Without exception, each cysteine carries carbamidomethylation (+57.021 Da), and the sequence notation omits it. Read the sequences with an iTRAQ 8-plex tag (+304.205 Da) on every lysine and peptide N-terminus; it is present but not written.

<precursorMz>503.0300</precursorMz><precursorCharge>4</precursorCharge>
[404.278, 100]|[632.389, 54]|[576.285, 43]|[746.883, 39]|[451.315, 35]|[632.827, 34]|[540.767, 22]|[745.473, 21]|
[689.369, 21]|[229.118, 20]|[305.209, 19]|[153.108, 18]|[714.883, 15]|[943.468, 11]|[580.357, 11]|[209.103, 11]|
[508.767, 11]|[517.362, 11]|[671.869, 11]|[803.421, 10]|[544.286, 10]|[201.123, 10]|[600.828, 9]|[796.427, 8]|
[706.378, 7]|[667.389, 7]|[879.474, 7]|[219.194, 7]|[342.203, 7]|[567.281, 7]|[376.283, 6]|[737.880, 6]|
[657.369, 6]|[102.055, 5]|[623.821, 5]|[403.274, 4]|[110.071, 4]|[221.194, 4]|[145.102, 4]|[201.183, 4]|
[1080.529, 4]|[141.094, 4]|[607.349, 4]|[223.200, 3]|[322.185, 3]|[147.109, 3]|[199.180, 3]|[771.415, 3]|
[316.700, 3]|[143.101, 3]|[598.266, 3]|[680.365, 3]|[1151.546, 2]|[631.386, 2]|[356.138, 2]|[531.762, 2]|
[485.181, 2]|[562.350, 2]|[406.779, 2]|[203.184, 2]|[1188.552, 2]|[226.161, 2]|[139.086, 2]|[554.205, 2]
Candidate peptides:
#1 VLDLIAHM(+15.99)ESQ(+0.98)K: very strong, 99%
Modified residues: oxidation on M8 and deamidation on Q11; Elemental formula: C74[13C]14H149N21[15N]2O27S; Theoretical neutral mass: 2008.1124 Da; Precursor mass error: -10.7 ppm; Bond coverage: 11 of 11; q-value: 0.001; From protein: Glyceraldehyde-3-phosphate dehydrogenase (GapC4, Q2TSX2); Observed mass: 2008.091 Da
Assignments:
[404.278, 100] (b1)|[632.389, 54] (b3)|[576.285, 43] (y7++)|[746.883, 39] (y10++)|[451.315, 35] (y1)|[632.827, 34] (y8++)|[540.767, 22] (y6++)|[745.473, 21] (b4)|
[689.369, 21] (y9++)|[229.118, 20] (int. LD)|[305.209, 19] (whole tag)|[153.108, 18] (?)|[714.883, 15] (y10-CH4SO++)|[943.468, 11] (y5)|[580.357, 11] (y2)|[209.103, 11] (int. AH)|
[508.767, 11] (y6-CH4SO++)|[517.362, 11] (b2)|[671.869, 11] (b9++)|[803.421, 10] (y11++)|[544.286, 10] (y7-CH4SO++)|[201.123, 10] (int. LD-CO)|[600.828, 9] (y8-CH4SO++)|[796.427, 8] (y4)|
[706.378, 7] (b10-H2O++)|[667.389, 7] (y3)|[879.474, 7] (y5-CH4SO)|[219.194, 7] (?)|[342.203, 7] (int. LDL)|[567.281, 7] (y7-H2O++)|[376.283, 6] (a1)|[737.880, 6] (y10-H2O++)|
[657.369, 6] (y9-CH4SO++)|[102.055, 5] (E immonium)|[623.821, 5] (y8-H2O++)|[403.274, 4] (?)|[110.071, 4] (H immonium)|[221.194, 4] (?)|[145.102, 4] (?)|[201.183, 4] (?)|
[1080.529, 4] (y6)|[141.094, 4] (?)|[607.349, 4] (b8++)|[223.200, 3] (?)|[322.185, 3] (int. IAH)|[147.109, 3] (?)|[199.180, 3] (?)|[771.415, 3] (?)|
[316.700, 3] (?)|[143.101, 3] (?)|[598.266, 3] (?)|[680.365, 3] (y9-H2O++)|[1151.546, 2] (?)|[631.386, 2] (?)|[356.138, 2] (int. AHM(+15.99))|[531.762, 2] (y6-H2O++)|
[485.181, 2] (int. AHM(+15.99)E)|[562.350, 2] (y2-H2O)|[406.779, 2] (?)|[203.184, 2] (?)|[1188.552, 2] (?)|[226.161, 2] (y1++)|[139.086, 2] (?)|[554.205, 2] (?)

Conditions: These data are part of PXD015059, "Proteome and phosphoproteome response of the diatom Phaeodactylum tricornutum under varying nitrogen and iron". The material is from Phaeodactylum tricornutum. The digest was prepared with trypsin. MS used: LTQ Orbitrap Velos.